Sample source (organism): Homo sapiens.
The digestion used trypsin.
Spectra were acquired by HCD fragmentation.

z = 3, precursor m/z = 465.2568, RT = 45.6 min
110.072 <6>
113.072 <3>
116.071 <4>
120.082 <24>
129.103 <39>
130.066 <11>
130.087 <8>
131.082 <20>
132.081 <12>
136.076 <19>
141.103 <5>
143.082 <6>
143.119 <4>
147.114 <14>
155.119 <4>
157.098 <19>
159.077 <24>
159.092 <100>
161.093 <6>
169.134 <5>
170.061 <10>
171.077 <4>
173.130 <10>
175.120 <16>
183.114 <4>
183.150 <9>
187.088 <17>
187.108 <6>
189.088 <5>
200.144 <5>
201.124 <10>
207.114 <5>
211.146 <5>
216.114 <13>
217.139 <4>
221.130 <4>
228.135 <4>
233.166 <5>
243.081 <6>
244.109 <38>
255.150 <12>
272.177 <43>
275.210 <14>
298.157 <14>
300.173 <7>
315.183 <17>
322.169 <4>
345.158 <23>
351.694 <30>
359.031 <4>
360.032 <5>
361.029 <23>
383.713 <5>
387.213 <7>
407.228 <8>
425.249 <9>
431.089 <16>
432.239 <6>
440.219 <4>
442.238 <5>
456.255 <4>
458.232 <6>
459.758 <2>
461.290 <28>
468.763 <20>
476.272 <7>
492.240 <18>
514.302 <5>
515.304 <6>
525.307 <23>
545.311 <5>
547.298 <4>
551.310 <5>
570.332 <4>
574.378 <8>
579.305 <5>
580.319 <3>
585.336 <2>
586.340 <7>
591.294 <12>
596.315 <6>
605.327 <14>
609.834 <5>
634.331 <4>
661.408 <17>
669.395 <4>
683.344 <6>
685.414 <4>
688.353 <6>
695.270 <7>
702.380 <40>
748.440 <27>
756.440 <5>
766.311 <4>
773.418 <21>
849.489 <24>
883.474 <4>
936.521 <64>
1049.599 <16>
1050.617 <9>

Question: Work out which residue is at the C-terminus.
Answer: The residue is lysine (K).

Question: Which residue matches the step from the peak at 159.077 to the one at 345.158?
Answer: That is a gap of 186.081, so it matches tryptophan (W) (residue mass 186.079).

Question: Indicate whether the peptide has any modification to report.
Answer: Nope.

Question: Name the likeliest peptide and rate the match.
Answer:
1. TGWISTSSIWKK | 99%

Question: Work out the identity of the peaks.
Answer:
- 129.103: y1-H2O
- 130.087: y1-NH3
- 131.082: a2
- 147.114: y1
- 159.077: b2
- 159.092: imm W
- 275.210: y2
- 345.158: b3
- 425.249: y7(2+)
- 459.758: y8-H2O(2+)
- 461.290: y3
- 468.763: y8(2+)
- 515.304: internal SIWK
- 525.307: y9(2+)
- 574.378: y4
- 609.834: y10-NH3(2+)
- 661.408: y5
- 748.440: y6
- 849.489: y7
- 936.521: y8
- 1049.599: y9